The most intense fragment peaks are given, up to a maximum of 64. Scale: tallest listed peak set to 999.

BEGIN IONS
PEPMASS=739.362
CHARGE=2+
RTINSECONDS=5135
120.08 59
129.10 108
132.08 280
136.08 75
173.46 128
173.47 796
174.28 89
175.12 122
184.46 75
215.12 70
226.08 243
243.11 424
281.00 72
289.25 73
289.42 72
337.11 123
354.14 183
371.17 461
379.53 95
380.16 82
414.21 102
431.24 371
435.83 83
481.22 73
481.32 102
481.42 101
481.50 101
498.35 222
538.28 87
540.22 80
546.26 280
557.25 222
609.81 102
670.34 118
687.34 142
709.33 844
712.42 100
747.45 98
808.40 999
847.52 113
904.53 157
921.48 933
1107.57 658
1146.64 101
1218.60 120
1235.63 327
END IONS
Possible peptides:
* NQQWLVYDQQR [99%]
Formula: C65H96N20O20 | Monoisotopic mass: 1476.7110 Da | Matched intensity: 66% | Protein's organism: Homo sapiens | Measured neutral mass: 1476.709 Da | Residues the ladder does not order: N1-Q2
Identified fragments: 136.08 Imm-Y, 175.12 y1, 215.12 a2, 226.08 b2-NH3, 243.11 b2, 354.14 b3-NH3, 371.17 b3, 414.21 y3-NH3, 431.24 y3, 540.22 b4-NH3, 546.26 y4, 557.25 b4, 609.81 y9-NH3^2, 670.34 b5, 709.33 y5, 808.40 y6, 921.48 y7, 1107.57 y8, 1218.60 y9-NH3, 1235.63 y9

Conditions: The sample was sourced from Homo sapiens. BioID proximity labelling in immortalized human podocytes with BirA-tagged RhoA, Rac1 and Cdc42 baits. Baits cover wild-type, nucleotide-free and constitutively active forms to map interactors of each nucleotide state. Recorded for this sample: material: immortalized podocytes, streptavidin pulldown; treatment: BioID bait Rac1; genotype: nucleotide-free mutant. Enzyme: trypsin. The mass spectrometer used for acquisition was Orbitrap Fusion.